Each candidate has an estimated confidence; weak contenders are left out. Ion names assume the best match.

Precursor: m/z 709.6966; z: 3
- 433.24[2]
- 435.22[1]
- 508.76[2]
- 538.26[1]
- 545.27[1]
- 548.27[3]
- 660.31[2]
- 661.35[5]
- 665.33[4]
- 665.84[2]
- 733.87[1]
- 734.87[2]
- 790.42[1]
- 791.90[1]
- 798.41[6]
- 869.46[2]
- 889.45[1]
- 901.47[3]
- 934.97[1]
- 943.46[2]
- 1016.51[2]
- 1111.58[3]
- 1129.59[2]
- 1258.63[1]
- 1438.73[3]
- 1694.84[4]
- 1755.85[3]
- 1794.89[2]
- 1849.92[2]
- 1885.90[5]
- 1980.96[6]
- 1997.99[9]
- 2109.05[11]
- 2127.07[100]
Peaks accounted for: no assignments
Candidate: no reliable match
Precursor neutral mass: 2126.068 Da

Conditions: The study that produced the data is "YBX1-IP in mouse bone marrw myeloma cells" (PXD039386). organism=Mus musculus. Sample details: material: bone marrow myeloma cells; treatment: immunoprecipitation with anti-YBX1 antibody; extract: YBX1 immunoprecipitate, in-gel trypsin digest. Proteins were proteolysed with trypsin. Setup: Q Exactive HF, CID.